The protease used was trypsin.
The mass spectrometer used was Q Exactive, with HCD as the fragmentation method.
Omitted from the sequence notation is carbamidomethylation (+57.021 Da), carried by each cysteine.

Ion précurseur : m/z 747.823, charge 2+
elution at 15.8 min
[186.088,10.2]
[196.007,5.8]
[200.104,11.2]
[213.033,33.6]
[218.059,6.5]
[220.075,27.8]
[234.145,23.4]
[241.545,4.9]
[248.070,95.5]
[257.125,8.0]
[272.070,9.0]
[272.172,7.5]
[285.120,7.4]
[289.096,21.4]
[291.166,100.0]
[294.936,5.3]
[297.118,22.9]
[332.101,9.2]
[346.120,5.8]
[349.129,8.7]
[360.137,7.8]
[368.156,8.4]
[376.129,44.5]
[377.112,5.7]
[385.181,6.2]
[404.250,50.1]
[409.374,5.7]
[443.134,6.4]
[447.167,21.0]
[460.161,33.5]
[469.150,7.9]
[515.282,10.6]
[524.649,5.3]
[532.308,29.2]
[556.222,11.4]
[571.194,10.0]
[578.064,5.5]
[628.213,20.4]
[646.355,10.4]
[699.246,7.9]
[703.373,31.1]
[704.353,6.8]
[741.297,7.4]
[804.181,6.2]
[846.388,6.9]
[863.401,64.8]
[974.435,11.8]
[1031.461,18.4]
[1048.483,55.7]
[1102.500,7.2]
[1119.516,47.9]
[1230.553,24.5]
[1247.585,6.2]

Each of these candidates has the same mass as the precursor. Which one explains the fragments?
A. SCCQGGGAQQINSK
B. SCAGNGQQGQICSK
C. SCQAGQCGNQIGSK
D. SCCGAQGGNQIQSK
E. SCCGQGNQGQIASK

Answer: C (SCQAGQCGNQIGSK).

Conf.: confident
Marked peaks: internal-GQ at 186.088; internal-QA at 200.104; internal-CG at 218.059; a2 at 220.075; y2 at 234.145; b2 at 248.070; internal-QAG at 257.125; internal-CQ at 289.096; y3 at 291.166; internal-CGN at 332.101; internal-GQC at 346.120; b3 at 376.129; internal-QAGQ at 385.181; y4 at 404.250; b4 at 447.167; internal-QCGN at 460.161; y5-NH3 at 515.282; y5 at 532.308; y6 at 646.355; y7 at 703.373; y8-NH3 at 846.388; y8 at 863.401; y9-NH3 at 974.435; y10-NH3 at 1031.461; y10 at 1048.483; y11-NH3 at 1102.500; y11 at 1119.516; y12-NH3 at 1230.553; y12 at 1247.585